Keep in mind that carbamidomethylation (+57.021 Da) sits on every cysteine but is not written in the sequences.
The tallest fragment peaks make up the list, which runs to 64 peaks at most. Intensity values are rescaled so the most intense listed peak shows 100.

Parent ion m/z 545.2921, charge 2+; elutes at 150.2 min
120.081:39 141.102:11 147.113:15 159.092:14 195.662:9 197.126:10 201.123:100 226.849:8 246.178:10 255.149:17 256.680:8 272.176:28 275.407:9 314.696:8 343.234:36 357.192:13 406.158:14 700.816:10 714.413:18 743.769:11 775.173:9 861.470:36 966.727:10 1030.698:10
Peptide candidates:
- DIFEEIPVK (confidence 0.90)
PTMs: none
Molecular formula: C51H80N10O16
Calculated monoisotopic mass: 1088.5754 Da
Precursor mass error: -5.3 ppm
Cleavages seen: 4 of 8
From protein: Eukaryotic translation initiation factor 3 subunit H (LOC112277620, A0A7I4CZP8)
Residues: 207-215
Taxon: Physcomitrium patens
Fragment assignments: 201.123 -> a2, 120.081 -> imm. F, 343.234 -> y3, 861.470 -> y7, 147.113 -> y1, 406.158 -> int(FEE), 197.126 -> int(PV), 246.178 -> y2

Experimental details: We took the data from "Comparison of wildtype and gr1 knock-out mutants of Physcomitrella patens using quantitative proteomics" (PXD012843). Species sampled: Physcomitrium patens. Conditions of this sample: material: protonema; treatment: low light; mixed genotypes: wild type background (plastid roGFP2 sensor line) and gr1 knockout. Enzyme: trypsin. Data were collected with HCD fragmentation on Q Exactive.